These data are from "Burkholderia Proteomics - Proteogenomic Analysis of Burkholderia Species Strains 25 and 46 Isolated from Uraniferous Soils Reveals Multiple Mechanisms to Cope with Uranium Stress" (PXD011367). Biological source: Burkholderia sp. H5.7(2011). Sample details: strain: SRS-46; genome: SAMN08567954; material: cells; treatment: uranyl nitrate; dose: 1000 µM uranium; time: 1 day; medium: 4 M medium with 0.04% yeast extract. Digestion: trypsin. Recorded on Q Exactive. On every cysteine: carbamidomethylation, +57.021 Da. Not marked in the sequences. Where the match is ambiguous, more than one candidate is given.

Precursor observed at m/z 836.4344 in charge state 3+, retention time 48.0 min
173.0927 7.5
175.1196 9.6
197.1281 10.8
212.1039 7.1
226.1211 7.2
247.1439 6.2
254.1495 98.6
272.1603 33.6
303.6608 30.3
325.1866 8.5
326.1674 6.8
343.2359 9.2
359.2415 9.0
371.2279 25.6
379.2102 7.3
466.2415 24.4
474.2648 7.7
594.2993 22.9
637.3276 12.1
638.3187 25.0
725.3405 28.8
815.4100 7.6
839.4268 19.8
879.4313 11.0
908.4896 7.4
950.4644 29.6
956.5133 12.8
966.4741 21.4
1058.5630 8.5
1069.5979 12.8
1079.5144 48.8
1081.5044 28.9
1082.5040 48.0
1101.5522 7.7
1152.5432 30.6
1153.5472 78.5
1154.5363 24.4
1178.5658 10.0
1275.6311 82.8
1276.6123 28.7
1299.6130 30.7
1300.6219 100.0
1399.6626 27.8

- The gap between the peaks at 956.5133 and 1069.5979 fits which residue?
  Delta = 113.0846; match: leucine or isoleucine (L/I) (residue mass 113.0841).

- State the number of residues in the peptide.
  Length: 22 residues.

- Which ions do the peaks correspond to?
  m/z 175.12: y1 +R
m/z 359.24: y3 +AL
m/z 474.26: y4 +D
m/z 637.33: y5 +Y
m/z 879.43: y7 +NQ
m/z 950.46: y8 +A
m/z 1079.51: y9 +E
m/z 1178.57: y10 +V
m/z 1275.63: y11 +P
m/z 638.32: y11 2+
m/z 956.51: b9
m/z 1069.60: b10 +L
m/z 1101.55: b20-H2O 2+
m/z 325.19: PQV internal
m/z 326.17: PVE internal

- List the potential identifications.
  EVKPQVFAGLYPVEANQYDALR, very high, 99%
Probable second peptide in the scan: ATVVFADQLMQSGFR/2 at m/z 835.42, with b2 173.09, b3 272.16, b4 371.23, y3 379.21, y4 466.24, y5 594.30, y6 725.34, y8 966.47, y9 1081.50, y10 1152.54, y11 1299.61